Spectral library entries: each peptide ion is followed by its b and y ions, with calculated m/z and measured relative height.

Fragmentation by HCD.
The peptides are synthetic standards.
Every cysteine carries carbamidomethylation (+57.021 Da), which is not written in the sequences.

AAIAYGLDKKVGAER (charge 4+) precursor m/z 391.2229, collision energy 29
143.081 / 31% "b(2)", 175.119 / 16% "y(1)", 188.103 / 1% "y(3)²⁺", 216.614 / 1% "y(4)²⁺", 256.166 / 9% "b(3)",
263.164 / 1% "y(7)³⁺", 266.148 / 2% "y(5)²⁺", 301.507 / 1% "y(8)³⁺", 304.162 / 2% "y(2)", 327.203 / 1% "b(4)",
330.195 / 5% "y(6)²⁺", 339.201 / 2% "y(9)³⁺", 358.208 / 7% "y(10)³⁺", 375.199 / 4% "y(3)", 394.243 / 30% "y(7)²⁺",
412.563 / 28% "y(11)³⁺", 432.220 / 39% "y(4)", 436.242 / 25% "y(12)³⁺", 451.756 / 17% "y(8)²⁺", 473.937 / 5% "y(13)³⁺",
497.616 / 1% "y(14)³⁺", 508.298 / 12% "y(9)²⁺", 531.289 / 34% "y(5)", 536.809 / 100% "y(10)²⁺", 547.287 / 1% "b(6)",
618.341 / 84% "y(11)²⁺", 653.859 / 88% "y(12)²⁺", 659.383 / 21% "y(6)", 710.401 / 1% "y(13)²⁺", 787.478 / 8% "y(7)",
902.505 / 8% "y(8)", 903.493 / 3% "b(9)", 1015.589 / 1% "y(9)", 1072.611 / 4% "y(10)"

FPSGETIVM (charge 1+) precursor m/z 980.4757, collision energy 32
245.128 / 47% "b(2)", 249.127 / 24% "y(2)", 332.160 / 34% "b(3)", 389.182 / 26% "b(4)", 518.225 / 84% "b(5)",
619.272 / 100% "b(6)", 732.356 / 75% "b(7)", 831.425 / 30% "b(8)", 833.407 / 10% "y(8)"

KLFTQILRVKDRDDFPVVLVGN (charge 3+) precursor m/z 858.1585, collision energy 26
133.061 / 36% "y(1)", 190.082 / 39% "y(2)", 242.186 / 4% "b(2)", 289.151 / 29% "y(3)", 389.255 / 2% "b(3)",
402.235 / 14% "y(4)", 501.303 / 5% "y(5)", 864.991 / 26% "b(14)²⁺", 938.526 / 10% "b(15)²⁺", 1036.586 / 41% "b(17)²⁺",
1086.120 / 98% "b(18)²⁺", 1142.662 / 100% "b(19)²⁺", 1166.145 / 6% "y(20)²⁺", 1192.197 / 33% "b(20)²⁺", 1220.707 / 14% "b(21)²⁺"

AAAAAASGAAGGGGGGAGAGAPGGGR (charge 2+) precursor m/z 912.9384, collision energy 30
143.081 / 5% "b(2)", 175.119 / 5% "y(1)", 214.119 / 25% "b(3)", 232.140 / 4% "y(2)", 285.156 / 38% "b(4)",
346.183 / 4% "y(4)", 356.193 / 46% "b(5)", 427.230 / 32% "b(6)", 443.236 / 100% "y(5)", 514.262 / 16% "b(7)",
514.273 / 16% "y(6)", 571.283 / 44% "b(8)", 571.295 / 44% "y(7)", 642.321 / 27% "b(9)", 642.332 / 27% "y(8)",
699.353 / 20% "y(9)", 713.358 / 13% "b(10)", 735.346 / 6% "y(21)²⁺", 770.379 / 9% "b(11)", 770.390 / 9% "y(10)",
827.401 / 10% "b(12)", 827.412 / 10% "y(11)", 884.422 / 10% "b(13)", 884.433 / 10% "y(12)", 941.444 / 14% "b(14)",
941.455 / 14% "y(13)", 998.465 / 16% "b(15)", 998.476 / 16% "y(14)", 1055.486 / 30% "b(16)", 1055.498 / 30% "y(15)",
1112.519 / 92% "y(16)", 1126.524 / 6% "b(17)", 1183.545 / 54% "b(18)", 1183.556 / 54% "y(17)", 1254.582 / 19% "b(19)",
1254.593 / 19% "y(18)", 1311.604 / 35% "b(20)", 1311.615 / 35% "y(19)", 1398.647 / 52% "y(20)", 1469.684 / 31% "y(21)",
1540.721 / 12% "y(22)"

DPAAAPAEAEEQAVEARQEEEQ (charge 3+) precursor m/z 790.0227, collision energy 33
147.076 / 100% "y(1)", 213.087 / 13% "b(2)", 284.124 / 22% "b(3)", 355.161 / 26% "b(4)", 426.198 / 38% "b(5)",
594.288 / 7% "b(7)", 723.329 / 8% "y(12)²⁺", 723.331 / 8% "b(8)", 794.368 / 12% "b(9)", 818.364 / 8% "y(6)",
889.401 / 15% "y(7)", 923.409 / 6% "y(16)²⁺", 923.411 / 6% "b(10)", 1018.444 / 18% "y(8)", 1117.512 / 9% "y(9)",
1188.549 / 9% "y(10)"

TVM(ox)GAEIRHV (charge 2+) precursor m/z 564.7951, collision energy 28
201.123 / 26% "b(2)", 255.145 / 7% "y(2)", 348.159 / 11% "b(3)", 411.246 / 7% "y(3)", 464.737 / 100% "y(8)²⁺",
506.256 / 7% "b(9)²⁺", 514.271 / 14% "y(9)²⁺", 524.330 / 10% "y(4)", 605.260 / 3% "b(6)", 653.373 / 15% "y(5)",
724.410 / 7% "y(6)", 781.432 / 55% "y(7)", 874.445 / 5% "b(8)", 928.467 / 51% "y(8)", 1011.504 / 2% "b(9)"

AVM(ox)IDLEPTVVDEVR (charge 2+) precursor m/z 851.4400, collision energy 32
171.113 / 11% "b(2)", 175.119 / 5% "y(1)", 274.187 / 6% "y(2)", 318.148 / 47% "b(3)", 403.230 / 11% "y(3)",
431.232 / 4% "b(4)", 457.751 / 1% "y(8)²⁺", 518.257 / 6% "y(4)", 546.259 / 12% "b(5)", 617.325 / 7% "y(5)",
659.343 / 3% "b(6)", 716.394 / 2% "y(6)", 788.386 / 2% "b(7)", 817.441 / 4% "y(7)", 914.494 / 100% "y(8)",
1043.537 / 29% "y(9)", 1156.621 / 24% "y(10)", 1271.648 / 35% "y(11)", 1384.732 / 19% "y(12)", 1531.767 / 1% "y(13)"

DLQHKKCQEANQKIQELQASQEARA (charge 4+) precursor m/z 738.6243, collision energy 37
229.118 / 19% "b(2)", 246.156 / 9% "y(2)", 317.193 / 34% "y(3)", 357.177 / 5% "b(3)", 446.236 / 20% "y(4)",
494.236 / 14% "b(4)", 494.237 / 14% "b(12)³⁺", 574.294 / 29% "y(5)", 584.282 / 7% "b(9)²⁺", 619.801 / 14% "b(10)²⁺",
622.331 / 15% "b(5)", 660.330 / 6% "b(16)³⁺", 661.326 / 75% "y(6)", 676.822 / 11% "b(11)²⁺", 732.363 / 100% "y(7)",
740.852 / 29% "b(12)²⁺", 804.899 / 9% "b(13)²⁺", 860.422 / 65% "y(8)", 910.456 / 6% "b(7)", 973.506 / 23% "y(9)",
989.992 / 7% "b(16)²⁺", 1102.549 / 13% "y(10)", 1230.607 / 12% "y(11)"

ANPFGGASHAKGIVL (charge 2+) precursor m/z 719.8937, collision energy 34
132.102 / 11% "y(1)", 186.087 / 100% "b(2)", 231.170 / 57% "y(2)", 283.140 / 28% "b(3)", 412.753 / 2% "y(8)²⁺",
430.208 / 15% "b(4)", 487.230 / 3% "b(5)", 505.293 / 13% "y(11)²⁺", 529.371 / 32% "y(5)", 578.827 / 20% "y(12)²⁺",
600.408 / 19% "y(6)", 615.289 / 4% "b(7)", 627.354 / 79% "y(13)²⁺", 737.467 / 16% "y(7)", 824.499 / 13% "y(8)",
839.379 / 3% "b(9)", 895.536 / 7% "y(9)", 952.557 / 14% "y(10)", 1009.579 / 66% "y(11)", 1095.533 / 7% "b(12)",
1156.647 / 28% "y(12)", 1208.617 / 7% "b(13)", 1253.700 / 26% "y(13)"

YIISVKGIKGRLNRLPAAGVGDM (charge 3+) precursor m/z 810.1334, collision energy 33
150.058 / 13% "y(1)", 277.155 / 50% "b(2)", 390.239 / 5% "b(3)", 777.930 / 7% "y(15)²⁺", 862.983 / 58% "y(17)²⁺",
927.031 / 48% "y(18)²⁺", 976.565 / 22% "y(19)²⁺", 1020.081 / 85% "y(20)²⁺", 1076.623 / 100% "y(21)²⁺", 1133.165 / 6% "y(22)²⁺"

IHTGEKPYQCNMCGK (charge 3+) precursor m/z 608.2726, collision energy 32
147.113 / 12% "y(1)", 204.134 / 17% "y(2)", 251.150 / 100% "b(2)", 352.198 / 9% "b(3)", 364.165 / 21% "y(3)",
495.205 / 8% "y(4)", 538.262 / 5% "b(5)", 579.230 / 16% "y(9)²⁺", 609.248 / 12% "y(5)", 643.278 / 18% "y(10)²⁺",
736.310 / 26% "y(12)²⁺", 769.279 / 21% "y(6)", 786.834 / 93% "y(13)²⁺", 855.363 / 7% "y(14)²⁺", 897.338 / 13% "y(7)",
1060.401 / 10% "y(8)", 1157.454 / 55% "y(9)"

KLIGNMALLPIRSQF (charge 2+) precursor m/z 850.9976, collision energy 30
166.086 / 1% "y(1)", 242.186 / 10% "b(2)", 294.145 / 1% "y(2)", 355.270 / 20% "b(3)", 412.292 / 5% "b(4)",
526.335 / 3% "b(5)", 537.278 / 8% "y(4)", 650.362 / 2% "y(5)", 657.375 / 8% "b(6)", 660.913 / 4% "b(12)²⁺",
704.429 / 2% "b(13)²⁺", 728.412 / 10% "b(7)", 730.408 / 8% "y(13)²⁺", 747.415 / 100% "y(6)", 768.458 / 8% "b(14)²⁺",
786.950 / 1% "y(14)²⁺", 841.496 / 16% "b(8)", 860.499 / 39% "y(7)", 954.581 / 22% "b(9)", 973.583 / 31% "y(8)",
1044.620 / 42% "y(9)", 1164.717 / 2% "b(11)", 1175.661 / 19% "y(10)", 1289.703 / 11% "y(11)", 1320.818 / 1% "b(12)",
1346.725 / 34% "y(12)", 1459.809 / 16% "y(13)", 1572.893 / 3% "y(14)"

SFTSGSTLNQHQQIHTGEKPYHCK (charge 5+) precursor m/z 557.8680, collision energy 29
147.113 / 7% "y(1)", 235.108 / 59% "b(2)", 307.143 / 18% "y(2)", 336.155 / 10% "b(3)", 352.663 / 9% "y(5)²⁺",
416.710 / 4% "y(6)²⁺", 444.202 / 7% "y(3)", 509.742 / 3% "y(8)²⁺", 556.269 / 5% "b(15)³⁺", 560.266 / 20% "y(9)²⁺",
588.286 / 18% "y(14)³⁺", 607.266 / 4% "y(4)", 628.796 / 18% "y(10)²⁺", 630.972 / 4% "y(15)³⁺", 651.973 / 6% "b(18)³⁺",
668.987 / 34% "y(16)³⁺", 685.338 / 4% "y(11)²⁺", 694.672 / 3% "b(19)³⁺", 704.318 / 20% "y(5)", 706.681 / 28% "y(17)³⁺",
740.364 / 40% "y(18)³⁺", 749.367 / 13% "y(12)²⁺", 765.371 / 5% "b(14)²⁺", 769.375 / 29% "y(19)³⁺", 788.382 / 100% "y(20)³⁺",
813.396 / 12% "y(13)²⁺", 817.393 / 39% "y(21)³⁺", 832.413 / 5% "y(6)", 881.926 / 14% "y(14)²⁺", 961.456 / 3% "y(7)",
1002.977 / 13% "y(16)²⁺", 1018.477 / 7% "y(8)", 1059.519 / 6% "y(17)²⁺", 1119.525 / 6% "y(9)"